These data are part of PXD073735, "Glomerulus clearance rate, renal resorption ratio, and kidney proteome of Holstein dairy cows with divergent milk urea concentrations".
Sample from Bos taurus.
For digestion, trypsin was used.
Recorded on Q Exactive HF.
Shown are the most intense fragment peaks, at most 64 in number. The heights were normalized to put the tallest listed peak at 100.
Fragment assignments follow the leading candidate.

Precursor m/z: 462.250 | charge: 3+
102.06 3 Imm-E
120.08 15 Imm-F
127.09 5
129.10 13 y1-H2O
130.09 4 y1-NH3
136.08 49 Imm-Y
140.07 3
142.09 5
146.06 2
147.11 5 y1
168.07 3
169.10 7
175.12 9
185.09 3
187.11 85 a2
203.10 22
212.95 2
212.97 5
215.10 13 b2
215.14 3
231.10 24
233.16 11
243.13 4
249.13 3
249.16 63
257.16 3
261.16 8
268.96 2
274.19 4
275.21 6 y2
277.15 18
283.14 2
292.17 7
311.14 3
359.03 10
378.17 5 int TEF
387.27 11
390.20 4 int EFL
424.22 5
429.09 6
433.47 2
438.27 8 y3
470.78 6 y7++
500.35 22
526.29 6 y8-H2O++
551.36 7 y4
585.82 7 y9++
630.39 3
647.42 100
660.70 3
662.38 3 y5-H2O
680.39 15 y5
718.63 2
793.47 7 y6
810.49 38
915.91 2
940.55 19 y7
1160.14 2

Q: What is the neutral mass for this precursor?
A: Using (m/z − 1.00728) × 3, the mass is 1383.728 Da.

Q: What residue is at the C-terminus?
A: Lysine, i.e. K.

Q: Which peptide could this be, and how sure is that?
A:
1. DVTEFLEIYKK 99%